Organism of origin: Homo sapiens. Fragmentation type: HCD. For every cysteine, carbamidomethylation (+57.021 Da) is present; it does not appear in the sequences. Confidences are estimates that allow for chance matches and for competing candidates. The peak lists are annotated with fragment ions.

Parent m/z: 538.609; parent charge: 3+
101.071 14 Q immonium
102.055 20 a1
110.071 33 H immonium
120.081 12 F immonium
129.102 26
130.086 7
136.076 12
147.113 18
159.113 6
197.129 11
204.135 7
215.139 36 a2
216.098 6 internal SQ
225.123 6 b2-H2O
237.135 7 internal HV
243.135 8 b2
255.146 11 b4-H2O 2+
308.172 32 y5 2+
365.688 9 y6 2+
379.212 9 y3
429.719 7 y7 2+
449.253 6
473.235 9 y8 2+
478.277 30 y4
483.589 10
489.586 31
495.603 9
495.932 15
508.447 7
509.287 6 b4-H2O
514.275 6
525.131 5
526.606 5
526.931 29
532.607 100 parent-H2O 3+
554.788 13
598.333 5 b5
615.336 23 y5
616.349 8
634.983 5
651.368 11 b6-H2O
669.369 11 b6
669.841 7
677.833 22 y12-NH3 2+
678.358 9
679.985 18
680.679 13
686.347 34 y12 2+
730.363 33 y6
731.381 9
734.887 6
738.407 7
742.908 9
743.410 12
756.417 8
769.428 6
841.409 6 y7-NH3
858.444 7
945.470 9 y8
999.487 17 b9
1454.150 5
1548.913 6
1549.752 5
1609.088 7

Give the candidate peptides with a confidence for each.
ELQRAASQDHVRGF - 0.99

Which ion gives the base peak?
m/z 532.607: parent-H2O 3+, the whole peptide after loss of water.

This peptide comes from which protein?
Nitric oxide synthase-interacting protein (NOSIP, Q9Y314), residues 101 to 114.